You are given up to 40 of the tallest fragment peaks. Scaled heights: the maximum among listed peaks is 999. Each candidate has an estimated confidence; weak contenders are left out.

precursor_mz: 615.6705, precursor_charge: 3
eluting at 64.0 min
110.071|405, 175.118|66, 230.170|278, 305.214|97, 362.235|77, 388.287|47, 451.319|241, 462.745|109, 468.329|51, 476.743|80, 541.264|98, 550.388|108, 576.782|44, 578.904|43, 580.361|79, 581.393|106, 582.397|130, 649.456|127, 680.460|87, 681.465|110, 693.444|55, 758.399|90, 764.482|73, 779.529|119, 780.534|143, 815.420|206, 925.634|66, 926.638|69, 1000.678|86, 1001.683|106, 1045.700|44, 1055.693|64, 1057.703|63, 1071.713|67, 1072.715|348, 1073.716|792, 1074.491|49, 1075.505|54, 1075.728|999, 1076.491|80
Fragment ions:
| m/z | ion |
|---|---|
| 110.07 | immonium H |
| 451.32 | y1 |
| 815.42 | b6 |
| 541.26 | b8^2 |
| 305.21 | intact tag |
| 758.40 | b5 |
| 476.74 | b7^2 |
| 580.36 | y2 |
| 362.24 | b1 |
| 764.48 | y4 |
| 693.44 | y3 |
| 576.78 | b9^2 |
Putative peptide: (+304.21)-GPPSDGHEALEK(+304.21)
Chance of being right: 0.99
Modifications: a TMTpro tag on the N-terminus and a TMTpro tag on K12; Formula: C68[13C]14H131N17[15N]4O26; Theoretical neutral mass: 1843.9925 Da; Cleavages seen: 8 of 11; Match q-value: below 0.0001; Protein match: TRIO and F-actin-binding protein (TRIOBP, Q9H2D6); Species: Homo sapiens; Precursor neutral mass: 1843.990 Da; Order not shown by the fragments: P2-D5

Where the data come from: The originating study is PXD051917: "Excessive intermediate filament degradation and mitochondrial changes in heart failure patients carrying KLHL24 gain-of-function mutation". Sample: Homo sapiens. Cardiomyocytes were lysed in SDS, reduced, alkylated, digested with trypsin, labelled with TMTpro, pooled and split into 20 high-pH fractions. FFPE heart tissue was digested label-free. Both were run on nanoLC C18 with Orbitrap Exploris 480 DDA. Digest: trypsin. The fragmentation method was HCD, and the measurements were made on Orbitrap Exploris 480.